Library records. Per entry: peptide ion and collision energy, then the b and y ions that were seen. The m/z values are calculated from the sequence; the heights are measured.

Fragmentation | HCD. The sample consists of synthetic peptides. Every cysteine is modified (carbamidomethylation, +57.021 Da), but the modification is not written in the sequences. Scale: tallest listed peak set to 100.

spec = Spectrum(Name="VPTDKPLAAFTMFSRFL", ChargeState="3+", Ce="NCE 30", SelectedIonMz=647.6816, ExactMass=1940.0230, ms2=[(132.102, 19.0, "y1"), (197.128, 14.0, "b2"), (279.170, 6.0, "y2"), (298.176, 3.0, "b3"), (335.190, 4.0, "y5²⁺"), (376.221, 1.0, "b7²⁺"), (400.710, 8.0, "y6²⁺"), (411.740, 5.0, "b8²⁺"), (413.203, 3.0, "b4"), (435.271, 7.0, "y3"), (447.258, 10.0, "b9²⁺"), (451.234, 4.0, "y7²⁺"), (520.792, 10.0, "b10²⁺"), (522.303, 42.0, "y4"), (524.768, 4.0, "y8²⁺"), (541.298, 4.0, "b5"), (571.316, 12.0, "b11²⁺"), (636.836, 2.0, "b12²⁺"), (638.351, 2.0, "b6"), (652.347, 3.0, "y11²⁺"), (669.372, 100.0, "y5"), (700.873, 1.0, "y12²⁺"), (751.435, 4.0, "b7"), (764.921, 3.0, "y13²⁺"), (800.412, 58.0, "y6"), (822.472, 9.0, "b8"), (872.958, 9.0, "y15²⁺"), (893.509, 18.0, "b9"), (901.460, 52.0, "y7"), (921.485, 14.0, "y16²⁺"), (1040.578, 8.0, "b10"), (1048.528, 12.0, "y8"), (1119.566, 5.0, "y9"), (1141.625, 4.0, "b11"), (1190.603, 3.0, "y10"), (1400.740, 6.0, "y12")])

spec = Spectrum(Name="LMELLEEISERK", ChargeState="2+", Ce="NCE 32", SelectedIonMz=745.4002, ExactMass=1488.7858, ms2=[(147.113, 4.0, "y1"), (245.132, 56.0, "b2"), (303.214, 11.0, "y2"), (374.174, 96.0, "b3"), (432.257, 6.0, "y3"), (445.733, 3.0, "y7²⁺"), (487.258, 32.0, "b4"), (502.275, 9.0, "y8²⁺"), (519.289, 31.0, "y4"), (558.817, 13.0, "y9²⁺"), (600.343, 5.0, "b5"), (623.338, 25.0, "y10²⁺"), (632.373, 29.0, "y5"), (688.858, 20.0, "y11²⁺"), (729.385, 4.0, "b6"), (761.415, 45.0, "y6"), (858.428, 4.0, "b7"), (890.458, 100.0, "y7"), (971.512, 2.0, "b8"), (1003.542, 80.0, "y8"), (1116.626, 35.0, "y9"), (1245.668, 45.0, "y10"), (1343.688, 2.0, "b11"), (1376.709, 5.0, "y11")])

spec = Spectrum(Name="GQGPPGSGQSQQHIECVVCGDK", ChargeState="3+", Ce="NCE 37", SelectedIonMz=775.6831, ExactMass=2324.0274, ms2=[(147.113, 21.0, "y1"), (186.087, 39.0, "b2"), (243.109, 22.0, "b3"), (262.140, 14.0, "y2"), (319.161, 36.0, "y3"), (339.168, 3.0, "y6²⁺"), (340.162, 4.0, "b4"), (479.192, 100.0, "y4"), (578.260, 46.0, "y5"), (581.268, 3.0, "b7"), (608.776, 4.0, "y10²⁺"), (677.329, 13.0, "y6"), (780.351, 8.0, "y13²⁺"), (837.359, 27.0, "y7"), (872.891, 9.0, "y15²⁺"), (874.394, 3.0, "b17²⁺"), (916.407, 12.0, "y16²⁺"), (944.917, 17.0, "y17²⁺"), (966.402, 44.0, "y8"), (993.444, 45.0, "y18²⁺"), (1041.970, 8.0, "y19²⁺"), (1070.481, 7.0, "y20²⁺"), (1079.486, 29.0, "y9"), (1216.545, 18.0, "y10"), (1344.604, 4.0, "y11"), (1559.694, 4.0, "y13")])

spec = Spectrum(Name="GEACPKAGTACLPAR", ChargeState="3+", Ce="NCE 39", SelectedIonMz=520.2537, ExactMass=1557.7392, ms2=[(172.108, 8.0, "y3²⁺"), (175.119, 46.0, "y1"), (187.071, 56.0, "b2"), (246.156, 8.0, "y2"), (258.108, 13.0, "b3"), (308.665, 2.0, "y5²⁺"), (343.209, 100.0, "y3"), (418.139, 4.0, "b4"), (456.293, 36.0, "y4"), (522.785, 16.0, "y10²⁺"), (571.311, 17.0, "y11²⁺"), (616.324, 48.0, "y5"), (651.326, 5.0, "y12²⁺"), (686.845, 1.0, "y13²⁺"), (687.361, 23.0, "y6"), (714.324, 4.0, "b7"), (771.345, 3.0, "b8"), (788.408, 7.0, "y7"), (845.430, 34.0, "y8"), (872.393, 3.0, "b9"), (916.467, 57.0, "y9"), (943.430, 4.0, "b10"), (1044.562, 7.0, "y10"), (1141.615, 14.0, "y11")])

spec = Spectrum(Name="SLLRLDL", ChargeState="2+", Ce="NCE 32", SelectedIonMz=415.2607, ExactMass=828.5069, ms2=[(132.102, 9.0, "y1"), (201.123, 13.0, "b2"), (247.129, 3.0, "y2"), (470.309, 6.0, "b4"), (516.314, 31.0, "y4"), (583.393, 1.0, "b5"), (629.398, 100.0, "y5"), (698.420, 11.0, "b6"), (742.482, 6.0, "y6")])

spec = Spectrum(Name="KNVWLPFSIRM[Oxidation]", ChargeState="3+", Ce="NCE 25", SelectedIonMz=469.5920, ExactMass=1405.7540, ms2=[(166.053, 1.0, "y1"), (243.145, 1.0, "b2"), (261.639, 2.0, "y4²⁺"), (264.650, 4.0, "b4²⁺"), (321.192, 2.0, "b5²⁺"), (322.154, 3.0, "y2"), (342.214, 3.0, "b3"), (369.719, 8.0, "b6²⁺"), (383.699, 100.0, "y6²⁺"), (435.238, 5.0, "y3"), (440.241, 2.0, "y7²⁺"), (522.270, 38.0, "y4"), (528.293, 28.0, "b4"), (641.377, 63.0, "b5"), (669.339, 21.0, "y5"), (766.392, 37.0, "y6"), (885.498, 2.0, "b7")])

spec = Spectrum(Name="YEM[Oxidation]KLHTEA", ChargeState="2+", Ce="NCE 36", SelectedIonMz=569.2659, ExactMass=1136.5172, ms2=[(219.098, 7.0, "y2"), (293.113, 100.0, "b2"), (320.145, 19.0, "y3"), (349.695, 2.0, "y6²⁺"), (409.697, 7.0, "b6²⁺"), (423.213, 11.0, "y7²⁺"), (440.149, 12.0, "b3"), (457.204, 74.0, "y4"), (460.221, 10.0, "b7²⁺"), (487.734, 6.0, "y8²⁺"), (524.742, 10.0, "b8²⁺"), (568.244, 6.0, "b4"), (570.288, 24.0, "y5"), (681.328, 12.0, "b5"), (698.383, 31.0, "y6"), (818.387, 9.0, "b6"), (845.419, 34.0, "y7"), (974.461, 13.0, "y8")])

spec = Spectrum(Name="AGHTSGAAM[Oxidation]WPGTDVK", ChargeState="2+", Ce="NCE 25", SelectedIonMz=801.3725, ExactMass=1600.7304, ms2=[(147.113, 13.0, "y1"), (246.181, 51.0, "y2"), (266.125, 51.0, "b3"), (361.208, 8.0, "y3"), (367.172, 40.0, "b4"), (454.204, 17.0, "b5"), (511.226, 9.0, "b6"), (519.277, 6.0, "y5"), (582.263, 26.0, "b7"), (616.330, 88.0, "y6"), (653.300, 17.0, "b8"), (678.786, 7.0, "b14²⁺"), (737.343, 100.0, "y14²⁺"), (765.854, 9.0, "y15²⁺"), (800.336, 23.0, "b9"), (802.409, 29.0, "y7"), (949.445, 14.0, "y8"), (986.415, 51.0, "b10"), (1020.482, 24.0, "y9"), (1083.468, 3.0, "b11"), (1091.519, 10.0, "y10"), (1140.489, 2.0, "b12"), (1148.541, 33.0, "y11"), (1235.573, 51.0, "y12"), (1241.537, 4.0, "b13"), (1336.620, 43.0, "y13"), (1356.564, 24.0, "b14"), (1455.632, 7.0, "b15")])

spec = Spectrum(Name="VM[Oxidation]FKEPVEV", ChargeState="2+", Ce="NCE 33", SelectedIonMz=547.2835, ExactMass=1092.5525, ms2=[(118.086, 88.9, "y1"), (247.111, 66.7, "b2"), (374.689, 97.2, "b6²⁺"), (394.180, 33.3, "b3"), (424.223, 16.7, "b7²⁺"), (443.250, 63.9, "y4"), (488.744, 5.6, "b8²⁺"), (522.274, 19.4, "b4"), (651.317, 83.3, "b5"), (700.388, 19.4, "y6"), (748.370, 50.0, "b6"), (847.456, 100.0, "y7"), (976.481, 22.2, "b8"), (994.491, 16.7, "y8")])

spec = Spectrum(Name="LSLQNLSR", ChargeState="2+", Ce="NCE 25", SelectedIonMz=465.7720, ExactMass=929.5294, ms2=[(175.119, 8.0, "y1"), (201.123, 55.0, "b2"), (262.151, 24.0, "y2"), (309.172, 9.0, "y5²⁺"), (314.207, 3.0, "b3"), (365.714, 60.0, "y6²⁺"), (375.235, 14.0, "y3"), (409.230, 12.0, "y7²⁺"), (442.266, 6.0, "b4"), (489.278, 79.0, "y4"), (556.309, 4.0, "b5"), (617.337, 100.0, "y5"), (669.393, 1.0, "b6"), (730.421, 100.0, "y6"), (817.453, 98.0, "y7")])

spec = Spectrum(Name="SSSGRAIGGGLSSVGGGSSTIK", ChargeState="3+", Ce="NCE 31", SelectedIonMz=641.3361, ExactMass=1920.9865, ms2=[(147.113, 6.0, "y1"), (175.071, 6.0, "b2"), (260.197, 4.0, "y2"), (361.245, 3.0, "y3"), (403.224, 2.0, "y9²⁺"), (415.709, 5.0, "b10²⁺"), (448.277, 3.0, "y4"), (472.251, 8.0, "b11²⁺"), (475.226, 2.0, "b5"), (515.767, 4.0, "b12²⁺"), (535.309, 2.0, "y5"), (546.263, 3.0, "b6"), (559.283, 1.0, "b13²⁺"), (592.330, 6.0, "y6"), (649.352, 19.0, "y7"), (659.347, 10.0, "b7"), (706.373, 100.0, "y8"), (716.369, 4.0, "b8"), (773.390, 3.0, "b9"), (805.441, 14.0, "y9"), (830.411, 33.0, "b10"), (874.469, 3.0, "y20²⁺"), (892.473, 12.0, "y10"), (943.496, 17.0, "b11"), (979.505, 10.0, "y11"), (1030.528, 5.0, "b12"), (1117.560, 7.0, "b13")])